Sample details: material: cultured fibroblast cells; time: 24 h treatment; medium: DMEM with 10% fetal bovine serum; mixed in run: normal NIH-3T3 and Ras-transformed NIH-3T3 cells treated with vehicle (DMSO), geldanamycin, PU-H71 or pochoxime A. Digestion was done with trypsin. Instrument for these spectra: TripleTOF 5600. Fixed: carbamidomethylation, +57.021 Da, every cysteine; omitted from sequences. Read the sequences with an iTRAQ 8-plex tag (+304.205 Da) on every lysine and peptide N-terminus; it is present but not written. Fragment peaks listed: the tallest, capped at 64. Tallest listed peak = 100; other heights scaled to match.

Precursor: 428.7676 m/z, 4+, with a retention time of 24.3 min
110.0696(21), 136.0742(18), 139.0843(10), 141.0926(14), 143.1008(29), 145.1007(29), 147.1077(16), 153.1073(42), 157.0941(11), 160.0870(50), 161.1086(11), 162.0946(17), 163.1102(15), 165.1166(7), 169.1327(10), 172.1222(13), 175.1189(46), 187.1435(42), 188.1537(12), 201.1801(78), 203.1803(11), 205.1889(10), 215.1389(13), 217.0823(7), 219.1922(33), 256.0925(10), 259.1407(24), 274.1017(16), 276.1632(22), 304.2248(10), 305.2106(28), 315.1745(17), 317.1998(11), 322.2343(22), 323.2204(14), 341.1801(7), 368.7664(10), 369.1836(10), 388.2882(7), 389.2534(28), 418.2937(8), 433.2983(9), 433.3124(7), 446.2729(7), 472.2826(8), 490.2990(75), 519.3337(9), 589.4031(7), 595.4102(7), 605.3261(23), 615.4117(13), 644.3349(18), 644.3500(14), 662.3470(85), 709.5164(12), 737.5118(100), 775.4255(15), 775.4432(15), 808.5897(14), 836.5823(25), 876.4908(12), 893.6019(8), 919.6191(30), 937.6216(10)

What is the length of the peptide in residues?
The peptide is 10 residues long.

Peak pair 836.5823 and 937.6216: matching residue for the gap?
The separation is 101.0393, consistent with threonine (T) at residue mass 101.0477.

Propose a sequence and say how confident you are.
KVTLGDTLTR
Confidence: firm
Close rivals: none

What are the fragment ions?
175.1189 -> y1+ +R; 276.1632 -> y2+ +T; 389.2534 -> y3+ +L; 490.2990 -> y4+ +T; 605.3261 -> y5+ +D; 662.3470 -> y6+ +G; 775.4255 -> y7+ +L; 737.5118 -> b1+ +K; 836.5823 -> b2+ +V; 937.6216 -> b3+ +T; 259.1407 -> y2-NH3+; 472.2826 -> y4-H2O+; 644.3349 -> y6-H2O+; 919.6191 -> b3-H2O+; 709.5164 -> a1+; 808.5897 -> a2+; 187.1435 -> int. TL-CO; 215.1389 -> int. TL; 217.0823 -> int. DT; 256.0925 -> int. GDT-H2O; 274.1017 -> int. GDT; 305.2106 -> intact tag

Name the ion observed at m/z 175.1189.
The annotation at m/z 175.1189 is y1+, which stands for the last residue (R), charge 1+.

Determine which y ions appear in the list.
y1, y2, y3, y4, y5, y6 and y7.

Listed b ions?
b1, b2 and b3.